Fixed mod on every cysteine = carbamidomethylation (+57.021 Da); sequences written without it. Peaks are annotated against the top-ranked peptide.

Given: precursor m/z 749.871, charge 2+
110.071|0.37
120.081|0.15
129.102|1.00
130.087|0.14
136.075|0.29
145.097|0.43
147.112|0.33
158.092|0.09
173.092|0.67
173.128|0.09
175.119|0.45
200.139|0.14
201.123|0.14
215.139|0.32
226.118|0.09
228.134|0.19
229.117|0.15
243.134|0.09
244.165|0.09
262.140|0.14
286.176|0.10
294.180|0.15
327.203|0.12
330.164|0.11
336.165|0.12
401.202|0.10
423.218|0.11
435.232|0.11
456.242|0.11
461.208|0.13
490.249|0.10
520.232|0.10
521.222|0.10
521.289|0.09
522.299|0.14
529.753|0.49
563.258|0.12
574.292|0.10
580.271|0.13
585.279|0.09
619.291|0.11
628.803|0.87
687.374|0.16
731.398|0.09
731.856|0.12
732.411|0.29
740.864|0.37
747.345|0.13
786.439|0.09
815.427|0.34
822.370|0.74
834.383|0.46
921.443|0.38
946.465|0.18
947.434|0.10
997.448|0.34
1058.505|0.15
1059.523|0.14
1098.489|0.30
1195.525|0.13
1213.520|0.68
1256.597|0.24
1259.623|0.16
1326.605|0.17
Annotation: 175.119 (y1), 521.289 (y4), 822.370 (y7), 921.443 (y8), 1058.505 (y9), 529.753 (y9^2), 580.271 (y10^2), 1256.597 (y11), 628.803 (y11^2), 243.134 (b2), 563.258 (b10^2), 158.092 (y1-NH3), 619.291 (y5-NH3), 747.345 (y6-H2O), 423.218 (b4-H2O), 215.139 (a2), 740.864 (parent-H2O^2), 336.165 (internal PTH), 435.232 (internal PTHV), 110.071 (imm H), 120.081 (imm F)
Assignment: EIPTHVGEDFAQR
Assignment confidence: 99%
Chemical formula: C65H99N19O22; Monoisotopic mass: 1497.7212 Da; Explained intensity: 38%; Taxon: Nasonia vitripennis; Measured neutral mass: 1497.727 Da; Order taken from the database: E1-I2, G7-D9, A11-Q12

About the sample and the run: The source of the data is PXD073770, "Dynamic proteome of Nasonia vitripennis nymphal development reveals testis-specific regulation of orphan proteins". Biological source: Nasonia vitripennis. The proteins had been digested by trypsin. The mass spectrometer used for acquisition was Q Exactive HF.